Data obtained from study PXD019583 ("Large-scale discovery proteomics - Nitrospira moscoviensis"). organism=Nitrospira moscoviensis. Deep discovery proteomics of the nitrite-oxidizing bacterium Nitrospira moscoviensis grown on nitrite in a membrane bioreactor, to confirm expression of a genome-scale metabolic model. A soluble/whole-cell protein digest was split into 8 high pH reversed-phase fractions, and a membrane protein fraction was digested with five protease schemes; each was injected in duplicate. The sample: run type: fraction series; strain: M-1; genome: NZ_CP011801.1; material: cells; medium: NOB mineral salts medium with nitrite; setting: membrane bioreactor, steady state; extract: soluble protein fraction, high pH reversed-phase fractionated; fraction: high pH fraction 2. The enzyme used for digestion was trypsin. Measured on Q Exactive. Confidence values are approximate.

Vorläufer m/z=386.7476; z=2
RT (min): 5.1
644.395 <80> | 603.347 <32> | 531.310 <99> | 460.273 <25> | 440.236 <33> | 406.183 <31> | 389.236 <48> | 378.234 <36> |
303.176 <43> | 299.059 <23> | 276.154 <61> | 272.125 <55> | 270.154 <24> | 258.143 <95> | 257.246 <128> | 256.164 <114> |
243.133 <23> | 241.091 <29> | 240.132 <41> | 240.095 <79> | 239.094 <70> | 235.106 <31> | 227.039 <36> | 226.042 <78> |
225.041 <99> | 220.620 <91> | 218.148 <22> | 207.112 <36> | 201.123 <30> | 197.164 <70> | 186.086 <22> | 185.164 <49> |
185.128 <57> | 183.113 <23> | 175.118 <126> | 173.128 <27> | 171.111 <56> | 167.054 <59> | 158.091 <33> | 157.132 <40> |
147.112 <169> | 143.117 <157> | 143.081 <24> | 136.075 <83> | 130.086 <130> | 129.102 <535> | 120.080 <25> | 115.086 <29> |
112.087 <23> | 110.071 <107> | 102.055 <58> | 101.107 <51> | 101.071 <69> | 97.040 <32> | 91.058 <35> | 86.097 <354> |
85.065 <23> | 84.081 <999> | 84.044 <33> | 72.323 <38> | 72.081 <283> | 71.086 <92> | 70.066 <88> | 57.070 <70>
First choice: KLAALEK
ID confidence: 0.99
Mods: none
Precursor mass error: -6.2 ppm
Explained intensity: 51%
Bonds covered: 6 of 6
Protein: Ribonuclease Y (rny, A0A0K2GHX4)
Taxon: Nitrospira moscoviensis
Order not fixed by the main ion series: none
Marked peaks:
84.044 → imm(E-H2O)
84.081 → imm(K-NH3)
86.097 → imm(L/I)
101.107 → a1
102.055 → imm(E)
129.102 → y1-H2O
130.086 → y1-NH3
147.112 → y1
256.164 → internal-LAA
258.143 → y2-H2O
276.154 → y2
378.234 → precursor-NH3++
389.236 → y3
460.273 → y4
531.310 → y5
644.395 → y6